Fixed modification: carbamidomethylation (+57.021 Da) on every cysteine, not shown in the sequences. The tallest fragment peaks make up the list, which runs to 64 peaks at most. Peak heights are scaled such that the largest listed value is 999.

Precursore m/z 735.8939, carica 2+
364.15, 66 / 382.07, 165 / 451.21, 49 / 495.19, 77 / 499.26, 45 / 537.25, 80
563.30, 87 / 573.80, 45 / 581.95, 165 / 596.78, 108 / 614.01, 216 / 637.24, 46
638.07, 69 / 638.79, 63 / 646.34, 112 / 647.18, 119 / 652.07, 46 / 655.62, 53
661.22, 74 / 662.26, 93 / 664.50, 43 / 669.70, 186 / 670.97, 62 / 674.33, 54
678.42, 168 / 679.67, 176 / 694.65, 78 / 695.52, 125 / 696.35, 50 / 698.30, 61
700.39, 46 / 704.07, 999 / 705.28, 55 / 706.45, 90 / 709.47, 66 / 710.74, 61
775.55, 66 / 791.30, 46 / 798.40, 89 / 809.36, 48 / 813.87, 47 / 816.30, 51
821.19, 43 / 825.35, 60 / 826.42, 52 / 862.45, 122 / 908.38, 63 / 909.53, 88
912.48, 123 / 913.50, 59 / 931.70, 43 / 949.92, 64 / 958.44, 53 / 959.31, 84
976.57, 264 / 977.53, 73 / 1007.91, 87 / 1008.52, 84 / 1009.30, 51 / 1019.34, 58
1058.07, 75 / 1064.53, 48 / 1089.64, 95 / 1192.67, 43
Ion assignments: 563.30 (y4); 662.26 (y5 +V); 775.55 (y6 +L); 862.45 (y7 +S); 976.57 (y8 +N); 1089.64 (y9 +I); 614.01 (y10++ +H); 678.42 (y11++ +E); 382.07 (b3 +DEH); 495.19 (b4 +I); 809.36 (b7 +NSL); 908.38 (b8 +V); 1064.53 (b9 +R); 1192.67 (b10 +K); 596.78 (b10++); 958.44 (y8-H2O); 364.15 (b3-H2O); 791.30 (b7-H2O); 977.53 (y8 M+1)
Peptide call: DEHINSLVRKM[Oxidation]L
Estimated confidence: near certain, 99%
Lower-ranked matches: -
Mods: oxidation on M11
Elemental formula: C62H107N19O20S
Precursor error: +4.9 ppm
Explained intensity: 31%
Cleavages seen: 10 of 11
Source protein: Large ribosomal subunit protein uL30C (rpl701, O60143)
Species: Schizosaccharomyces pombe
Neutral mass: 1469.773 Da
Order taken from the database: M11-L12

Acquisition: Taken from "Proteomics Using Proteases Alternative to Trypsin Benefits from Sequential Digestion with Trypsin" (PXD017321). Taxonomy: Schizosaccharomyces pombe OY26. Sample conditions: strain: oy26; material: whole cell lysate; extract: in-gel digest with AspN. The digestion used Asp-N. Fragment spectra were generated by CID and measured on LTQ Orbitrap Elite. Expect fragment mass errors of up to 0.5 m/z.